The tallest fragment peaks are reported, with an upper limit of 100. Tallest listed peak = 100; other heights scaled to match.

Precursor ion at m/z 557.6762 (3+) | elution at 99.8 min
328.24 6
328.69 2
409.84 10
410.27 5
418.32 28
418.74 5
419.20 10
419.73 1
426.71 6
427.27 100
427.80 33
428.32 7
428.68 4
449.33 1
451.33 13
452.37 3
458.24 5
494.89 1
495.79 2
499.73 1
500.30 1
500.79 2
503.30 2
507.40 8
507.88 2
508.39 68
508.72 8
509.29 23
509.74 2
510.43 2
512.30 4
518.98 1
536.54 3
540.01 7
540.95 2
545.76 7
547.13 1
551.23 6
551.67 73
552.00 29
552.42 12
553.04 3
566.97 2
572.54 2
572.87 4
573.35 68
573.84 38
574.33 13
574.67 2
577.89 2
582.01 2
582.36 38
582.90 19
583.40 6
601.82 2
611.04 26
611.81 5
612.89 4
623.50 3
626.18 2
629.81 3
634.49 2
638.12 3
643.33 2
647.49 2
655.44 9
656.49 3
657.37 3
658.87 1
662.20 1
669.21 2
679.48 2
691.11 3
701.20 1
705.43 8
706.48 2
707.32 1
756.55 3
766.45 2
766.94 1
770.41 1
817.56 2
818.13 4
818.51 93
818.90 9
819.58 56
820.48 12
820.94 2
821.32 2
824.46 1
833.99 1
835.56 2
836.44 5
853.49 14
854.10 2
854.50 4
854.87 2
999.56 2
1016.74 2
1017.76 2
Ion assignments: 451.33 y1, 508.39 y2, 655.44 y3, 756.55 y4, 853.49 y5, 427.27 y5^2+, 512.30 y7^2+, 418.32 b1, 705.43 b4, 818.51 b5, 409.84 b5^2+, 508.72 b7^2+, 582.36 b8^2+, 611.04 b9^2+, 835.56 y5-H2O, 573.35 b8-H2O^2+, 551.67 parent-H2O^3+, 452.37 y1 isotope, 656.49 y3 isotope, 706.48 b4 isotope
Proposed peptides:
1) [+304.2071]-LVMGIPTFGK[+304.2071], secure, 99%
Modified residues: a TMTpro tag on the N-terminus and a TMTpro tag on K10; Elemental formula: C66[13C]14H133N13[15N]4O18S; Intensity explained: 56%; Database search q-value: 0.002; Precursor neutral mass: 1670.007 Da; Residues whose order the peaks leave open: V2-M3

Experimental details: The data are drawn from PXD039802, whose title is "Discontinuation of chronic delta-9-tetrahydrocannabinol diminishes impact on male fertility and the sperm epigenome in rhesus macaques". Organism of origin: Macaca mulatta. Sample conditions: run type: fraction series; material: seminal fluid; mixed conditions: pre-THC, moderate THC, heavy THC and post-discontinuation samples plus pooled reference. The peptides come from proteins digested with trypsin. The instrument used was Orbitrap Fusion. MS2 resolution: low (0.5 m/z tolerance).